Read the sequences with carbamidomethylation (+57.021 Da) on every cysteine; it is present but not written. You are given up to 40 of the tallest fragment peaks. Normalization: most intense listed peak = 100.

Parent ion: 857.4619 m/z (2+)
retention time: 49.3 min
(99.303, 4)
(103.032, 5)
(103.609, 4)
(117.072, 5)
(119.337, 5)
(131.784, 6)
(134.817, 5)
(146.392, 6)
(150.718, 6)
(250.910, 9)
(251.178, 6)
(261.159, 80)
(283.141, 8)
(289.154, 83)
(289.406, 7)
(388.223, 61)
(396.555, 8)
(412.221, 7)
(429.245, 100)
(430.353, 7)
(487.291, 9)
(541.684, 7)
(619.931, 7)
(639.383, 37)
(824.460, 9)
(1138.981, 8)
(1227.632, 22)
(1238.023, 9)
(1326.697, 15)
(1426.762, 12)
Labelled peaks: 429.25 -> y4, 639.38 -> y6 +PI, 824.46 -> y8 +GQ, 1227.63 -> y12, 1326.70 -> y13 +V, 289.15 -> b2 +[Delta:H(2)C(2)]-YV, 388.22 -> b3 +V, 487.29 -> b4 +V, 412.22 -> y4-NH3, 261.16 -> a2, 283.14 -> internal-GQP
Sequence: [Delta:H(2)C(2)]-YVVVNSTTGQPIPNAK
Probability: 40%
Observed mass: 1712.909 Da

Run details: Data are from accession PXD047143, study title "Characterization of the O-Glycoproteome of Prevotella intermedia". Sample origin: Prevotella intermedia ATCC 25611 = DSM 20706. Sample conditions: strain: ATCC 25611. Protein cleavage by trypsin. The instrument used was Orbitrap Fusion Lumos.